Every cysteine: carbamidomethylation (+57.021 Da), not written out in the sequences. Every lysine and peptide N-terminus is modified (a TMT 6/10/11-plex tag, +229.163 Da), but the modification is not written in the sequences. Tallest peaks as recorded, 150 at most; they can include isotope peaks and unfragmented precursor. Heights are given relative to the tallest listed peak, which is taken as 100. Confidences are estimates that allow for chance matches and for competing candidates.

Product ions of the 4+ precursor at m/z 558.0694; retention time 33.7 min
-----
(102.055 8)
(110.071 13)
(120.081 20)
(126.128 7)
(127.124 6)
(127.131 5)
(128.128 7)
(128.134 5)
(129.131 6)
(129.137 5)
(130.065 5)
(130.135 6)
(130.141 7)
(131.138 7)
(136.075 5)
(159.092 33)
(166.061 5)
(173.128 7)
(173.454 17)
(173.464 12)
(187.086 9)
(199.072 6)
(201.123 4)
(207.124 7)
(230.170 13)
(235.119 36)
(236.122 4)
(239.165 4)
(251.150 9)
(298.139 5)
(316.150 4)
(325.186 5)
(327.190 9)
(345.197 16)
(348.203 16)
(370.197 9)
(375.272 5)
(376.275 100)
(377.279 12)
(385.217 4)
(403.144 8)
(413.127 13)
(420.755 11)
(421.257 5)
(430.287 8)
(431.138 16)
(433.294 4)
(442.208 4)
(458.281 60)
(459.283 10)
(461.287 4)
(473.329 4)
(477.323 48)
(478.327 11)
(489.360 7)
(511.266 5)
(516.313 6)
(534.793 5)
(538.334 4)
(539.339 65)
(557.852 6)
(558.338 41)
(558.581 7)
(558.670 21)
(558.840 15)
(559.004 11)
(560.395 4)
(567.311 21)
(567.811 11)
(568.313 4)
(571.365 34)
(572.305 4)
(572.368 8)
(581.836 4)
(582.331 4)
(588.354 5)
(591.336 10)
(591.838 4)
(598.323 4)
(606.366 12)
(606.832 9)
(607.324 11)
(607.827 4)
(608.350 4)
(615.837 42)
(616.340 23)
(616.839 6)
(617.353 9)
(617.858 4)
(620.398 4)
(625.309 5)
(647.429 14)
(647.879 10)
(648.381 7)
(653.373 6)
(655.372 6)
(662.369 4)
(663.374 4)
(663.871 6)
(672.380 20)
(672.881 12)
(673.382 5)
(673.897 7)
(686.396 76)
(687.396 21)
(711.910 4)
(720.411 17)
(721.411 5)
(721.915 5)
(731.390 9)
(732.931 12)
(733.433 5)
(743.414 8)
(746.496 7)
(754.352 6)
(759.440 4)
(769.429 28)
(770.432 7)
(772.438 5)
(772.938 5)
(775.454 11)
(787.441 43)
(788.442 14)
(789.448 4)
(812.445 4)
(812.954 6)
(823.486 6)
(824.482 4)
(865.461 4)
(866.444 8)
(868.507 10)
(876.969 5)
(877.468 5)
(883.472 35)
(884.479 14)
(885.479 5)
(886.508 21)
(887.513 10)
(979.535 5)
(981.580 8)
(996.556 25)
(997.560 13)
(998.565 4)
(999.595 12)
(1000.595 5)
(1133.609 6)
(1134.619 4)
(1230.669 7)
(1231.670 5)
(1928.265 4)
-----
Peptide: DLLDTVLPHLYNETK [99%]
Modifications: only the fixed ones; Formula: C96[13C]8H167N21[15N]2O30; Bond coverage: 14 of 14; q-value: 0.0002; Neutral mass: 2228.248 Da
Peak annotations: 102.055 = E immonium, 110.071 = H immonium, 126.128 = tag reporter, 127.124 = tag reporter, 127.131 = tag reporter, 128.128 = tag reporter, 128.134 = tag reporter, 129.131 = tag reporter, 129.137 = tag reporter, 130.135 = tag reporter, 130.141 = tag reporter, 131.138 = tag reporter, 136.075 = Y immonium, 173.128 = int TV-CO, 201.123 = int TV, 207.124 = int PH-CO, 230.170 = intact tag, 235.119 = int PH, 236.122 = int PH M+1, 239.165 = y2 2+, 251.150 = int HL, 298.139 = int DTV-H2O, 316.150 = int DTV, 345.197 = b1, 348.203 = int LPH, 376.275 = y1, 377.279 = y1 M+1, 430.287 = a2, 458.281 = b2, 459.283 = b2 M+1, 461.287 = int LPHL, 477.323 = y2, 478.327 = y2 M+1, 511.266 = int PHLY, 567.311 = y7 2+, 567.811 = y7 2+ M+1, 568.313 = y7 2+ M+2, 571.365 = b3, 572.368 = b3 M+1, 588.354 = y3-H2O, 591.336 = y13 3+, 606.366 = y3, 606.832 = y8-H2O 2+, 607.324 = y8-NH3 2+, 607.827 = y8-NH3 2+ M+1, 608.350 = b9-H2O 2+, 615.837 = y8 2+, 616.340 = y8 2+ M+1, 616.839 = y8 2+ M+2, 617.353 = b9 2+, 617.858 = b9 2+ M+1, 625.309 = int PHLYN, 663.871 = y9-NH3 2+, 672.380 = y9 2+, 672.881 = y9 2+ M+1, 673.382 = y9 2+ M+2, 673.897 = b10 2+, 686.396 = b4, 687.396 = b4 M+1, 720.411 = y4, 721.411 = y4 M+1, 721.915 = y10 2+, 754.352 = int PHLYNE, 759.440 = a5, 769.429 = b5-H2O, 770.432 = b5-H2O M+1, 772.438 = y11 2+, 772.938 = y11 2+ M+1, 787.441 = b5, 788.442 = b5 M+1, 789.448 = b5 M+2, 812.445 = b12 2+, 812.954 = b12 2+ M+1, 865.461 = y5-H2O, 866.444 = y5-NH3, 876.969 = b13 2+, 877.468 = b13 2+ M+1, 883.472 = y5, 884.479 = y5 M+1, 885.479 = y5 M+2, 886.508 = b6, 887.513 = b6 M+1, 979.535 = y6-NH3, 981.580 = b7-H2O, 996.556 = y6, 997.560 = y6 M+1, 998.565 = y6 M+2, 999.595 = b7, 1000.595 = b7 M+1, 1133.609 = y7, 1134.619 = y7 M+1, 1230.669 = y8, 1231.670 = y8 M+1

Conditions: The material is from Homo sapiens. Sample conditions: material: sperm from semen; clinical group: normal. Digestion enzyme: trypsin. Instrument used: Orbitrap Fusion. Fragmentation used: HCD.